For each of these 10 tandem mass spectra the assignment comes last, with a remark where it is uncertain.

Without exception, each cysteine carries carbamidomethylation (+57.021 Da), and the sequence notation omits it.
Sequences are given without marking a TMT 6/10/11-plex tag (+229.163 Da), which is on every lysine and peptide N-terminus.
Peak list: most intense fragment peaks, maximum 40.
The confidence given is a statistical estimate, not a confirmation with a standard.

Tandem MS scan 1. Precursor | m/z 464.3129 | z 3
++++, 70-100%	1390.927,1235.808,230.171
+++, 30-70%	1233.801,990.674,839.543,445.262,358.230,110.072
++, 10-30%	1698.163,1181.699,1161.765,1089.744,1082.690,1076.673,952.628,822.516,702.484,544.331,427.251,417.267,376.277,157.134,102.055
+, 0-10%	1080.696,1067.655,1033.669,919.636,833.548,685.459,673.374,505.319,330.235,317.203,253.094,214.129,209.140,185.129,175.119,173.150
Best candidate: not identified

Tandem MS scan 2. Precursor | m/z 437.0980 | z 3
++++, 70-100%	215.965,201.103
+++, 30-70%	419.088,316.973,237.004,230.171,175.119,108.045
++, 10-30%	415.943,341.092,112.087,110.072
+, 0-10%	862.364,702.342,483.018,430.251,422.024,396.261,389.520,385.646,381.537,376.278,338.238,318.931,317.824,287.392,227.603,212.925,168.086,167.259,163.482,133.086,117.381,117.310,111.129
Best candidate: no peptide assigned

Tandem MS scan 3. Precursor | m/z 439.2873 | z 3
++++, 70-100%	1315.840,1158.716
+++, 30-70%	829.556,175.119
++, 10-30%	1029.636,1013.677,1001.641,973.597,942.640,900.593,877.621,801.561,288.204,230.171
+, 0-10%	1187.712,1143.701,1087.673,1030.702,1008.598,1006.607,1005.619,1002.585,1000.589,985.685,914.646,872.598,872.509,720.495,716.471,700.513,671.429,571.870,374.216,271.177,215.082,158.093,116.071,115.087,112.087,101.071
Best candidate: LKEAQLR
Confidence: 90%
Interpreted peaks: immonium Q = 101.07, immonium R-17 = 112.09, y1-17 = 158.09, y1 = 175.12, tag ion = 230.17, y2-17 = 271.18, y2 = 288.20, b2 = 700.51, a3 = 801.56, b3 = 829.56, a4 = 872.60, b4 = 900.59, y6 = 973.60, precursor = 1315.84

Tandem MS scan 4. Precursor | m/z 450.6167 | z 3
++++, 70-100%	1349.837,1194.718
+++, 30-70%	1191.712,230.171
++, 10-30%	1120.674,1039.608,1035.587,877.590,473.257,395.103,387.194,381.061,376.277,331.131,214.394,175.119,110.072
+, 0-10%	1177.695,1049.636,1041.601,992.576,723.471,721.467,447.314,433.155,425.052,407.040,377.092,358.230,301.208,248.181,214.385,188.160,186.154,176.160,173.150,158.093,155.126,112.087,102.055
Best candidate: AGDGSKK
Confidence: 40%
Interpreted peaks: tag ion = 230.17, b1 = 301.21, b2 = 358.23, y1 = 376.28, b3 = 473.26, y4 = 877.59, y6 = 1049.64, precursor = 1349.84

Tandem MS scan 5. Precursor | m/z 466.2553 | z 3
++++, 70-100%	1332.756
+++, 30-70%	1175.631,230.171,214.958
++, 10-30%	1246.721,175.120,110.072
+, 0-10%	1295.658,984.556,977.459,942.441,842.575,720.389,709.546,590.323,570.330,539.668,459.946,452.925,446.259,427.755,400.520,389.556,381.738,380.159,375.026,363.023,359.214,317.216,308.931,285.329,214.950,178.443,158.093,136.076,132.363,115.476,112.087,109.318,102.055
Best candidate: EM[Oxidation]EEKTR
Confidence: 75%
Runners-up: M[Oxidation]EEETKR, probability 10%
Different peptides fit this precursor.
Interpreted peaks for the first candidate: immonium E = 102.06, immonium R-17 = 112.09, y1-17 = 158.09, y1 = 175.12, tag ion = 230.17, y3(2+) = 317.22, b1 = 359.21, y4(2+) = 381.74, y5(2+) = 446.26

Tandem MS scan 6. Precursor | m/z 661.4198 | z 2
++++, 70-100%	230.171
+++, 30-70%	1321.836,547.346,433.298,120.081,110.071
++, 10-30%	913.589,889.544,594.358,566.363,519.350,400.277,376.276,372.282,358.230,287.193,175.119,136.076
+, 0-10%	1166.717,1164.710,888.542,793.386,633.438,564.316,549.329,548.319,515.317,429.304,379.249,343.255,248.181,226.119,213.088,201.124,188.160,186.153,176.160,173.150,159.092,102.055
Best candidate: unassigned

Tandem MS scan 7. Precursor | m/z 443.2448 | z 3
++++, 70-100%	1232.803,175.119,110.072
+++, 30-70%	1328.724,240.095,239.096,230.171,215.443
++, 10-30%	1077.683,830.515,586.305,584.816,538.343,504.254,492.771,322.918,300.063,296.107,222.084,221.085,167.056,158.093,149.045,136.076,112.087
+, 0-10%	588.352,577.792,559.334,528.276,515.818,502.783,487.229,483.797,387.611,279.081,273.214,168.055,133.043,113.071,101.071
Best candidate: no reliable match

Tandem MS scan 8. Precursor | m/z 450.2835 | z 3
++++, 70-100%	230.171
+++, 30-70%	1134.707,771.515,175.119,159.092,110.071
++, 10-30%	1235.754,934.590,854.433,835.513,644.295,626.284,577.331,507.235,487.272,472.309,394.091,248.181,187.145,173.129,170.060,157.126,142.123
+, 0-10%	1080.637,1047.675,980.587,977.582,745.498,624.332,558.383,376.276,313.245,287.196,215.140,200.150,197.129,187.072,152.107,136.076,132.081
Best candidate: unknown

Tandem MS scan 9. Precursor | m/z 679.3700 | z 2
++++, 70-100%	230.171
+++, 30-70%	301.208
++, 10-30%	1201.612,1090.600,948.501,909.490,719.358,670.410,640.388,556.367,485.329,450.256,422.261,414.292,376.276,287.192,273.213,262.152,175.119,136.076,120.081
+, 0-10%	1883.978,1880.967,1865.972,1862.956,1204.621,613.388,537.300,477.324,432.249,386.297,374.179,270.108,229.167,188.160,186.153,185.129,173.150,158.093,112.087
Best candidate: no reliable match

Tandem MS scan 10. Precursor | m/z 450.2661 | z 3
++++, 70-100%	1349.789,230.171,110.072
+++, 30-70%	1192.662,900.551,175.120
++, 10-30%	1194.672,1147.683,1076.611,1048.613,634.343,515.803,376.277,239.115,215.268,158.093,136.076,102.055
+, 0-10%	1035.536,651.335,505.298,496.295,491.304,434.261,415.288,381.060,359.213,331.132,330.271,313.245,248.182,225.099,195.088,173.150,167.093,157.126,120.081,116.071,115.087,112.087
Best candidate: no confident match

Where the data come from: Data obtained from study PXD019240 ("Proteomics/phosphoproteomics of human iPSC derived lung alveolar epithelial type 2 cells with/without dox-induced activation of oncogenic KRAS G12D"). The biological source of the sample is Homo sapiens. Protein cleavage by trypsin. The instrument used was Q Exactive HF-X. Fragments with a clear isotope pattern were recalculated as singly charged ions.